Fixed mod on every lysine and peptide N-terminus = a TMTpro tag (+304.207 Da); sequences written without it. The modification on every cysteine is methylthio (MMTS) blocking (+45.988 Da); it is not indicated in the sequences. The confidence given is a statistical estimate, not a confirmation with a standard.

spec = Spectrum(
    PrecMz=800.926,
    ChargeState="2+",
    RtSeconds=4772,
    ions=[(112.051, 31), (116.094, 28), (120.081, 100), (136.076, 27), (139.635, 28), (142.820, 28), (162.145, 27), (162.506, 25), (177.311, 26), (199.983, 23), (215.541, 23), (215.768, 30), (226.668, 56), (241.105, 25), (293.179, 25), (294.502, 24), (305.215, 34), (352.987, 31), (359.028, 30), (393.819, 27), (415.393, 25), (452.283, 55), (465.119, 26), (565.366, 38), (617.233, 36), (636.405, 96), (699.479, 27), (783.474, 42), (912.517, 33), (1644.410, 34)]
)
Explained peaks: 120.081: imm. F; 305.215: cleaved tag; 452.283: b1; 565.366: b2; 636.405: b3; 783.474: b4; 912.517: b5
Top hit: FLAFESNIGDLA
Confidence: 0.75
Measured neutral mass: 1599.837 Da

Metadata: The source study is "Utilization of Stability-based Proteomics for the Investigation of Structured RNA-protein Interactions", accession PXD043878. The sample was taken from Homo sapiens. Experimental condition: strain: LNCaP; material: nuclear lysate. Digestion: trypsin. The measurements used Orbitrap Exploris 480 as the mass spectrometer and HCD for fragmentation.